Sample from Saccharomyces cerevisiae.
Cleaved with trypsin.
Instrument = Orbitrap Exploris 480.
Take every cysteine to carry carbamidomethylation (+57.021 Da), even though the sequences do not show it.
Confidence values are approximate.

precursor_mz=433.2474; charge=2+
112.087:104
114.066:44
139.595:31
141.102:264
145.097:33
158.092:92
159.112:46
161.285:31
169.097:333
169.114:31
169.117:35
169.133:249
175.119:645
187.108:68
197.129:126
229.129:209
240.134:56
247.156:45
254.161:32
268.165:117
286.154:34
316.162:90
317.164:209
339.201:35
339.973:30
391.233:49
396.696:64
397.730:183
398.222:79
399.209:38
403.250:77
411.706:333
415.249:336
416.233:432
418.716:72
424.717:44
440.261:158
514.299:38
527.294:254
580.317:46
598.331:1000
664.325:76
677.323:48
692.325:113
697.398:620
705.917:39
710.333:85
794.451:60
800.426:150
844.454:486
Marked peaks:
mz,ion
187.11,y2 +PA
440.26,y4 +PR
527.29,y5 +S
598.33,y6 +A
697.40,y7 +V
794.45,y8 +P
397.73,y8 2+
169.10,b2 +AP
268.17,b3 +V
339.20,b4 +A
580.32,y6-H2O
141.10,a2
112.09,R-NH3 immonium
Top candidate: APVASPRPA (99%)
Theoretical neutral mass: 864.4818 Da
Precursor error: -1.7 ppm
Share of listed intensity explained: 41%
Source protein: Protein MRH1 (MRH1, Q12117)
Location: 285-293
Cleavage: one end was not made by the enzyme